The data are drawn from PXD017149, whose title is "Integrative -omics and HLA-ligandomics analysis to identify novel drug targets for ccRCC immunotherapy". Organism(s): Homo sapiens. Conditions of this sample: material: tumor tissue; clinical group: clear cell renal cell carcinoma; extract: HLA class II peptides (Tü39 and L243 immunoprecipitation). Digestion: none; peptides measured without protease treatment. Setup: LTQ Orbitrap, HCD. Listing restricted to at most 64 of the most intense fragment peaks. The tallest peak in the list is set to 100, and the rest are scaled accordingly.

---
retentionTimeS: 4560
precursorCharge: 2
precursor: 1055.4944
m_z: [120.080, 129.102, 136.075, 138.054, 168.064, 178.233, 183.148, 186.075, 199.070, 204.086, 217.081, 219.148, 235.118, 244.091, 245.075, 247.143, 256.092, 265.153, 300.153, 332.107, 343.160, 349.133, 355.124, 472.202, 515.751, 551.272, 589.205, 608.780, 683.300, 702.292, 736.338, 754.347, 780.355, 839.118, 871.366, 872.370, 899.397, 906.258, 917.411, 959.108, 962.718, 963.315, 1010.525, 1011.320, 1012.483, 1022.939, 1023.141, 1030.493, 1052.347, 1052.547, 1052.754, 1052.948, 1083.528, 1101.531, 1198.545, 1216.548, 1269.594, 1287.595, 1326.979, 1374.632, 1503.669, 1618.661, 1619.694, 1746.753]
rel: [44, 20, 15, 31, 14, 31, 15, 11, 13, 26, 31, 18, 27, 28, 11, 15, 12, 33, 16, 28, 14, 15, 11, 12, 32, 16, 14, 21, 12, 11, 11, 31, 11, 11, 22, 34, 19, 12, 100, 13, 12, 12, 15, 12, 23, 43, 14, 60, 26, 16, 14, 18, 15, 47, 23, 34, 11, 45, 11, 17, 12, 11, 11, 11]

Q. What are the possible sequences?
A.
1. HPINEYYIADASEDQVFV - firm

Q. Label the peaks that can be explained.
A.
- 120.080: imm F
- 136.075: imm Y
- 199.070: SE-H2O internal
- 217.081: SE internal
- 235.118: b2
- 244.091: NE internal
- 245.075: ED internal
- 247.143: y2-H2O
- 265.153: y2
- 300.153: IAD internal
- 332.107: SED internal
- 343.160: DQV internal
- 472.202: EDQV internal
- 551.272: b9 2+
- 608.780: b10 2+
- 754.347: b6
- 780.355: PINEYY internal
- 899.397: b7-H2O
- 917.411: b7
- 1012.483: b8-H2O
- 1030.493: b8
- 1083.528: b9-H2O
- 1101.531: b9
- 1198.545: b10-H2O
- 1216.548: b10
- 1269.594: b11-H2O
- 1287.595: b11
- 1374.632: b12
- 1503.669: b13
- 1746.753: b15

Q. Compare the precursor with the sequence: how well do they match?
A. Calculated m/z: 1055.4918; error: +2.4 ppm.

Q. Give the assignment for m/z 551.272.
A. The m/z 551.272 peak is b9 2+, meaning the first 9 residues (HPINEYYIA), charge 2+.

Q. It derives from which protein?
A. Sortilin-related receptor (SORL1, Q92673), residues 344 to 361.

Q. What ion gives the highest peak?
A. The peak at m/z 917.411 belongs to b7, i.e. the first 7 residues (HPINEYY), charge 1+.